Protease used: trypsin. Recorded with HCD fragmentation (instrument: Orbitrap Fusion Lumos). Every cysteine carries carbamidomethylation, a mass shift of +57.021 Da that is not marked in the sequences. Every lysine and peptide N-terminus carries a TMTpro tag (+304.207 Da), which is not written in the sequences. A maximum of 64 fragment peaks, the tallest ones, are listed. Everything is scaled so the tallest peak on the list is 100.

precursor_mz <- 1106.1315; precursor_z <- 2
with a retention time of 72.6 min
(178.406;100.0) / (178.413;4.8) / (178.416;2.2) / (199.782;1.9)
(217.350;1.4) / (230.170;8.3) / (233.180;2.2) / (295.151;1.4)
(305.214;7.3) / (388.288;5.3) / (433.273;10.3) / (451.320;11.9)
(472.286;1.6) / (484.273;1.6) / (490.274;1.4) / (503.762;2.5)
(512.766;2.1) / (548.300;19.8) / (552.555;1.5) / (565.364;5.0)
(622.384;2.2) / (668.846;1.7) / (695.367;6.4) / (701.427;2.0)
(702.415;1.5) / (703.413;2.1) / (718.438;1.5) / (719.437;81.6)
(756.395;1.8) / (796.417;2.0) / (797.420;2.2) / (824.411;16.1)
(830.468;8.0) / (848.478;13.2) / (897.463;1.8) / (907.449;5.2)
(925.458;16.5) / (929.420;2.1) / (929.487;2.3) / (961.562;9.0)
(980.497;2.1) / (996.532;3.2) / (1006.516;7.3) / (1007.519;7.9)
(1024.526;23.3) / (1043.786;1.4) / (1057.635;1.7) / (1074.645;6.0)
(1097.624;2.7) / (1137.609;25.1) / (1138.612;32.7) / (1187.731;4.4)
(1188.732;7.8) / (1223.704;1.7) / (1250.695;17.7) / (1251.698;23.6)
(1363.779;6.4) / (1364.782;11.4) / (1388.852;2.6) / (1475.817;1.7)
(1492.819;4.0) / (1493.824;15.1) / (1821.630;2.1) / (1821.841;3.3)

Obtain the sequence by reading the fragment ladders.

The precursor, m/z 1106.1315 with charge state 2+, has neutral mass 2210.248 Da.

y ladder as read from the C-terminus, with water plus a proton (19.018) as the base:
y1 451.320: +432.302 = K(+304.21)
y2 565.364: +114.044 = N
y3 622.384: +57.020 = G
y4 719.437: +97.053 = P
y5 848.478: +129.041 = E
y6 961.562: +113.084 = L/I
y7 1074.645: +113.083 = L/I
y8 1187.731: +113.086 = L/I
MH+ minus the last y ion: 1023.52 = an unresolved gap

b ions in order from the N-terminus, measured from a proton (1.007):
b1 433.273: +432.266 = Q with the terminal +304.21
b2 548.300: +115.027 = D
b3 695.367: +147.067 = F
b4 824.411: +129.044 = E
b5 925.458: +101.047 = T
b6 1024.526: +99.068 = V
b7 1137.609: +113.083 = L/I
b8 1250.695: +113.086 = L/I
b9 1363.779: +113.084 = L/I
b10 1492.819: +129.040 = E

Sequence matched: QDFETVLLLEPGNK (theoretical mass 2210.244 Da). The steps do not tell L from I, so the letters chosen there are not shown by the ladders.

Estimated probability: 99%
Ion assignments: 305.214 [whole tag], 433.273 [b1], 451.320 [y1], 548.300 [b2], 565.364 [y2], 622.384 [y3], 695.367 [b3], 701.427 [y4-H2O], 702.415 [y4-NH3], 719.437 [y4], 796.417 [a4], 824.411 [b4], 830.468 [y5-H2O], 848.478 [y5], 897.463 [a5], 907.449 [b5-H2O], 925.458 [b5], 961.562 [y6], 996.532 [a6], 1006.516 [b6-H2O], 1007.519 [b6-H2O isotope], 1024.526 [b6], 1074.645 [y7], 1097.624 [parent-NH3++], 1137.609 [b7], 1138.612 [b7 isotope], 1187.731 [y8], 1250.695 [b8], 1251.698 [b8 isotope], 1363.779 [b9], 1492.819 [b10]